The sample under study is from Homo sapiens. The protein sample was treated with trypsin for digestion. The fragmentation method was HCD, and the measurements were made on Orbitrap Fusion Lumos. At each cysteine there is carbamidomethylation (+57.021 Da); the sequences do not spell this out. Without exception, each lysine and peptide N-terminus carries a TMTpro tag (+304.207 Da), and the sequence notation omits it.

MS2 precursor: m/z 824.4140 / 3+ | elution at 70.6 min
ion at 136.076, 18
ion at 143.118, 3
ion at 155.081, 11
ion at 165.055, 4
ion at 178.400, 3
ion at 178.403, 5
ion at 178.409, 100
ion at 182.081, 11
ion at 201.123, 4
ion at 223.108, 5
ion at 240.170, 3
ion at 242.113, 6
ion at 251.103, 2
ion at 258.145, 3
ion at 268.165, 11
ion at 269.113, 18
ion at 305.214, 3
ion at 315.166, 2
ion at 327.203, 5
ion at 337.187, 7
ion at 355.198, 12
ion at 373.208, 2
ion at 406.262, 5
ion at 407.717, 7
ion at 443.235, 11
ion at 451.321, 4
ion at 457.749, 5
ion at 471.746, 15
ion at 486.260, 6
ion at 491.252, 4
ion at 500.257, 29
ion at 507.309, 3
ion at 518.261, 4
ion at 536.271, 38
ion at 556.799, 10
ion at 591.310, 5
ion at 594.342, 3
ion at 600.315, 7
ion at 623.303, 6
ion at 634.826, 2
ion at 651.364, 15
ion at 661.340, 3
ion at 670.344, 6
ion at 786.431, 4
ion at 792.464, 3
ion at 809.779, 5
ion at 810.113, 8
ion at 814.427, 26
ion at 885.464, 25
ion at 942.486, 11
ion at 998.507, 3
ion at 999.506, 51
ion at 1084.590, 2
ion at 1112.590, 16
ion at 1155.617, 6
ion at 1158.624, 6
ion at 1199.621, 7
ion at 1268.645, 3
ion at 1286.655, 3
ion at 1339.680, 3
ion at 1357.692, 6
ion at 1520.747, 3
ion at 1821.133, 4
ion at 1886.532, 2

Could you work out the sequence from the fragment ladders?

The precursor m/z of 824.4140 at charge 3+ translates to a neutral mass of 2470.220 Da.

With water plus a proton (19.018) as the starting point, the y ladder from the C-terminus reads:
y1 182.081: +163.063 = Y
y2 269.113: +87.032 = S
y? 536.271: +267.158 = residues left unassigned
y? 623.303: +87.032 = S
Delta (MH+ - last y): 1847.92 = residues left unassigned

b ions in order from the N-terminus, measured from a proton (1.007):
b1 406.262: +405.255 = T with the terminal +304.21
b2 507.309: +101.047 = T
b3 594.342: +87.033 = S
b4 651.364: +57.022 = G
b5 814.427: +163.063 = Y
b6 885.464: +71.037 = A
b7 942.486: +57.022 = G
b8 999.506: +57.020 = G
b9 1112.590: +113.084 = L/I
b10 1199.621: +87.031 = S
b11 1286.655: +87.034 = S
b12 1357.692: +71.037 = A
b13 1520.747: +163.055 = Y

Across the two ladders, b 1520.747 to the complement of y 623.303: 328.18 = residues left unassigned

What the steps support is TTSGYAGGLSSAY{328.18}S{267.158}SY; they leave the rest open. L is written for L/I.

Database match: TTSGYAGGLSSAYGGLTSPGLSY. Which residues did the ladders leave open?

The gap of 328.18 is GGLT, calculated 328.175.
The gap of 267.158 is PGL, calculated 267.158.
The whole peptide comes to 2470.219 Da, against 2470.220 measured.

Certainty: secure
Labelled peaks: 136.08 is immonium Y | 155.08 is int PG | 182.08 is y1 | 201.12 is int LS | 242.11 is int SPG | 251.10 is y2-18 | 258.15 is int GLS | 268.17 is int PGL | 269.11 is y2 | 305.21 is whole tag | 315.17 is int GGLS | 355.20 is int SPGL | 406.26 is b1 | 507.31 is b2 | 518.26 is y5-18 | 536.27 is y5 | 594.34 is b3 | 623.30 is y6 | 651.36 is b4 | 786.43 is a5 | 814.43 is b5 | 885.46 is b6 | 942.49 is b7 | 999.51 is b8 | 1084.59 is a9 | 1112.59 is b9 | 1199.62 is b10 | 1268.65 is b11-18 | 1286.66 is b11 | 1339.68 is b12-18 | 1357.69 is b12 | 1520.75 is b13